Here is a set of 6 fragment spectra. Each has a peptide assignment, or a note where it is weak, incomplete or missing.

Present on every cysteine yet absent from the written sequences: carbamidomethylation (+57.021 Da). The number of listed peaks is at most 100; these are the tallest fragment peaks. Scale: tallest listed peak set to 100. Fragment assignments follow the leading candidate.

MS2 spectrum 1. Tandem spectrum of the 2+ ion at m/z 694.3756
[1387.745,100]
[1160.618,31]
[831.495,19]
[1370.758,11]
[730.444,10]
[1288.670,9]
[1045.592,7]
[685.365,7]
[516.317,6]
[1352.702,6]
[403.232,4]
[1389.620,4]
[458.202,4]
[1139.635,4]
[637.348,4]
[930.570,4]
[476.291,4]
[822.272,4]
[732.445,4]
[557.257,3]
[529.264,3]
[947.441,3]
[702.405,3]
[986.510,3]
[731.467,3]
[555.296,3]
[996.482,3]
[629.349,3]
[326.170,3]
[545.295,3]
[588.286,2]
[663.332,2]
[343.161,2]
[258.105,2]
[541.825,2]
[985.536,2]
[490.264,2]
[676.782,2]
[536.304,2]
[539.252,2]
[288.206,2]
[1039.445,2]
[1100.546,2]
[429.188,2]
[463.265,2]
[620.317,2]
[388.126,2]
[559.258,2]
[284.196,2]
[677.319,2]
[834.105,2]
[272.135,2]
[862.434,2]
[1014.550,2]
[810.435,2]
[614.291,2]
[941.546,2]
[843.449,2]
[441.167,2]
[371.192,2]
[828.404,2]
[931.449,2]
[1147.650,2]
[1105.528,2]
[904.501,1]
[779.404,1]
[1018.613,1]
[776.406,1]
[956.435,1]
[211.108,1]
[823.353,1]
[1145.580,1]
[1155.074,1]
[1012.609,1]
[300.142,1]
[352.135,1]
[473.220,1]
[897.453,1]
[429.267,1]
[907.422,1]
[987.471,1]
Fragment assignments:
ion	m/z
y2 +LR	288.206
y3 +D	403.232
y4 +L	516.317
y5 +K[hydroxyisobutyryl]	730.444
y6 +T	831.495
y7 +V	930.570
y8 +D	1045.592
y9 +D	1160.618
y10 +Q	1288.670
b3 +VQD	343.161
b5 +DV	557.257
b8 +TK[hydroxyisobutyryl]L	985.536
b9 +D	1100.546
b2-NH3	211.108
b4-NH3	441.167
b5-H2O	539.252
a5	529.264
prec-H2O++	685.365
prec	1387.745
Leading candidate: VQDDVTK[hydroxyisobutyryl]LDLR (0.90)
Source protein: CCA tRNA nucleotidyltransferase 1, mitochondrial (Trnt1, Q8K1J6) | Protein's organism: Mus musculus

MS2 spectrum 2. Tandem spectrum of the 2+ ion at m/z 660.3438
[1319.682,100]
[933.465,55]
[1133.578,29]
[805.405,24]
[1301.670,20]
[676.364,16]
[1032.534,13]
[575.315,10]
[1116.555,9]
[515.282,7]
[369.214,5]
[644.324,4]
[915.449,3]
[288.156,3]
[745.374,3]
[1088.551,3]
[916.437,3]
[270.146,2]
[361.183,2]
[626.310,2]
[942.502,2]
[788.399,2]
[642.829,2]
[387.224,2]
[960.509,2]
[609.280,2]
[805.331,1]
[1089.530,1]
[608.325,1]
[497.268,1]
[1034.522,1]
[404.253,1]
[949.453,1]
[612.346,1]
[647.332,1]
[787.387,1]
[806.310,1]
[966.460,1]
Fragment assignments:
ion	m/z
y3 +EGR	361.183
y4 +K[hydroxyisobutyryl]	575.315
y5 +T	676.364
y6 +E	805.405
y7 +Q	933.465
y8 +V	1032.534
y9 +T	1133.578
b3 +SVT	288.156
b4 +V	387.224
b5 +Q	515.282
b6 +E	644.324
b7 +T	745.374
b9 +K[hydroxyisobutyryl]E	1088.551
y7-H2O	915.449
y7-NH3	916.437
y9-NH3	1116.555
b3-H2O	270.146
b4-H2O	369.214
b5-H2O	497.268
b6-H2O	626.310
prec	1319.682
Leading candidate: SVTVQETK[hydroxyisobutyryl]EGR (0.90)

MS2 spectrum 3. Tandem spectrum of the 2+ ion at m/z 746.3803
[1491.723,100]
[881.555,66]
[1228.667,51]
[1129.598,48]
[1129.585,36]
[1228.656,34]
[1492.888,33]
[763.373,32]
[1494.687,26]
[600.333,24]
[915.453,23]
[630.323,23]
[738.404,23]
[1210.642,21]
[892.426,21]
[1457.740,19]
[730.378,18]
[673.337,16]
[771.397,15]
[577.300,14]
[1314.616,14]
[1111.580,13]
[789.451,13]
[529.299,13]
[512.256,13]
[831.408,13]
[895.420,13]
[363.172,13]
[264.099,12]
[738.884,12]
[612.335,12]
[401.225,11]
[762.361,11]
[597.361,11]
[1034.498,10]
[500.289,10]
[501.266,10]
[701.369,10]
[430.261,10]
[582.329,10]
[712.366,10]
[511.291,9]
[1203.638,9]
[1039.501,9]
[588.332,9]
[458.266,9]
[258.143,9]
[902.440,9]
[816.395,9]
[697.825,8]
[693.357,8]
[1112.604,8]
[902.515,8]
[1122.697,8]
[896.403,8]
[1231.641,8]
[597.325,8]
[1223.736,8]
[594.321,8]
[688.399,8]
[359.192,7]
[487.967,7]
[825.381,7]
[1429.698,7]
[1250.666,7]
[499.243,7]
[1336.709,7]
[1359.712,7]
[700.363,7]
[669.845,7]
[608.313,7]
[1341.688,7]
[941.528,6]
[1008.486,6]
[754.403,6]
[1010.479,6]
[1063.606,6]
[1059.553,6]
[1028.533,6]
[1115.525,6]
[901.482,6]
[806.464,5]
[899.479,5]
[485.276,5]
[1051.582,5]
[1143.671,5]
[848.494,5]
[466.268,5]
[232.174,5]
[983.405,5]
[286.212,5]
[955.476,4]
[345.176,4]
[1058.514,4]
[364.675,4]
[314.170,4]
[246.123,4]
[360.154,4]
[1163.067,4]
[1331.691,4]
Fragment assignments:
ion	m/z
y2 +MN	264.099
y3 +V	363.172
y4 +K[hydroxyisobutyryl]	577.300
y5 +W	763.373
y6 +E	892.426
y8 +AA	1034.498
b4	359.192
b5 +V	458.266
b6 +A	529.299
b7 +A	600.333
b9 +EW	915.453
b10 +K[hydroxyisobutyryl]	1129.585
b11 +V	1228.656
b12 +M	1359.712
b6-H2O	511.291
b7-H2O	582.329
b10-H2O	1111.580
b11-H2O	1210.642
b12-H2O	1341.688
TGV internal	258.143
WK[hydroxyisobutyryl]V internal	500.289
Leading candidate: VTTGVAAEWK[hydroxyisobutyryl]VMN (0.90)
Source protein: NADH-ubiquinone oxidoreductase 75 kDa subunit, mitochondrial (Ndufs1, Q91VD9) | Protein's organism: Mus musculus | Specificity: one end was not made by the enzyme

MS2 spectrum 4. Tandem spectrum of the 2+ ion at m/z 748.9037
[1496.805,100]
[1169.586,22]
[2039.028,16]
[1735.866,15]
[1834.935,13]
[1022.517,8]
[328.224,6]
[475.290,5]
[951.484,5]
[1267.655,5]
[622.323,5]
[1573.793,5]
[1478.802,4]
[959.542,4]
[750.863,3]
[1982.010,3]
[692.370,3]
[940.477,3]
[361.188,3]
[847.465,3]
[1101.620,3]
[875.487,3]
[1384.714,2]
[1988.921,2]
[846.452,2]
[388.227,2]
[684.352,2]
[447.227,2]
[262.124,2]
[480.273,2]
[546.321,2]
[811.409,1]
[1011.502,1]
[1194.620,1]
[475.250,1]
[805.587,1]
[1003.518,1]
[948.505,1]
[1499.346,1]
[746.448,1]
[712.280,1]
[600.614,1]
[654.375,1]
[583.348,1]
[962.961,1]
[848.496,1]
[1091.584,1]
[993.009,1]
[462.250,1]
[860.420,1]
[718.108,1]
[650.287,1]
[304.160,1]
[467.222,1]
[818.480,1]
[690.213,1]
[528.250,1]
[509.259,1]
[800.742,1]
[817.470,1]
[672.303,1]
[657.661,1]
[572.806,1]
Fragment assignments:
ion	m/z
y4	388.227
y5 +S	475.250
y6 +F	622.323
y9 +SLE	951.484
y10 +A	1022.517
y11 +F	1169.586
y12++ +K[hydroxyisobutyryl]	692.370
b2 +IK[hydroxyisobutyryl]	328.224
b3 +F	475.290
b4 +A	546.321
b6 +SL	746.448
b7 +E	875.487
y8-H2O	846.452
b9-H2O	1091.584
prec	1496.805
Leading candidate: IK[hydroxyisobutyryl]FASLEFSPGSK (0.90)
Source protein: ER membrane protein complex subunit 1 (Emc1, Q8C7X2) | Protein's organism: Mus musculus

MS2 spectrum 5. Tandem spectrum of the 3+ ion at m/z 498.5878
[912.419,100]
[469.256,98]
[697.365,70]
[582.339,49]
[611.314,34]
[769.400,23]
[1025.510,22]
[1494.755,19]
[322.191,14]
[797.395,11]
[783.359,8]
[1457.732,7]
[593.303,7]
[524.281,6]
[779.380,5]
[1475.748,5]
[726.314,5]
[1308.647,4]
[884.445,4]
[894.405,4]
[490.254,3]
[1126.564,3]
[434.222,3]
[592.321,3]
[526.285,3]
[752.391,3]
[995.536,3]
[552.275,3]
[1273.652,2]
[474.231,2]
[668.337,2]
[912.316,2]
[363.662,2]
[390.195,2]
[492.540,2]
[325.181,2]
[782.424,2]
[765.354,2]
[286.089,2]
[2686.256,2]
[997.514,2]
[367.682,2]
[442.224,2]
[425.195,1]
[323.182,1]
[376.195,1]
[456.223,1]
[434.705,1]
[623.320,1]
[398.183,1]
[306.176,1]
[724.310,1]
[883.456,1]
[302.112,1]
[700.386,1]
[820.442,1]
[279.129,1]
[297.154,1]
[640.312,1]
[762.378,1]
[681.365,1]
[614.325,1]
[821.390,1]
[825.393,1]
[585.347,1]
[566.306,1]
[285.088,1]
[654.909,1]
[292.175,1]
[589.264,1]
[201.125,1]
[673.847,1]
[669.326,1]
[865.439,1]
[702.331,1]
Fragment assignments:
ion	m/z
y2 +FR	322.191
y3 +F	469.256
y4 +I	582.339
y5 +D	697.365
y6++ +W	442.224
b4	524.281
b5 +S	611.314
b6 +W	797.395
b7 +D	912.419
b8 +I	1025.510
y6-H2O	865.439
b5-H2O	593.303
b5-H2O++	297.154
b6-H2O	779.380
b6-H2O++	390.195
b7-H2O	894.405
a6	769.400
a8	997.514
WD internal	302.112
K[Lactyl]SW-H2O internal	456.223
K[Lactyl]SW internal	474.231
K[Lactyl]SWD internal	589.264
Leading candidate: SVHK[Lactyl]SWDIFFR (0.90)
Source protein: 2-oxoglutarate dehydrogenase complex component E1 (Ogdh, Q60597) | Protein's organism: Mus musculus

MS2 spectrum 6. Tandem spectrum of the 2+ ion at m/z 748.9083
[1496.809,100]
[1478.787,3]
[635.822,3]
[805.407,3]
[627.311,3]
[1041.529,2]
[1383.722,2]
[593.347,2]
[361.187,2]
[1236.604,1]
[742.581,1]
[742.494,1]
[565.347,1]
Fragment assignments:
ion	m/z
y3 +GER	361.187
y6 +TK[hydroxyisobutyryl]E	805.407
y8 +HV	1041.529
y10++ +QT	635.822
y11 +L	1383.722
b5	593.347
y10-NH3++	627.311
a5	565.347
prec	1496.809
Leading candidate: LLQTHVTK[hydroxyisobutyryl]EGER (0.35); other (0.65)

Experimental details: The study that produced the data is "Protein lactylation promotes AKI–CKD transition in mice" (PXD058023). The sample was obtained from Mus musculus. Proteolytic enzyme: trypsin. MS/MS acquired on timsTOF Pro. Multiply charged fragments may be listed at their singly charged m/z, since the data were charge-deconvoluted.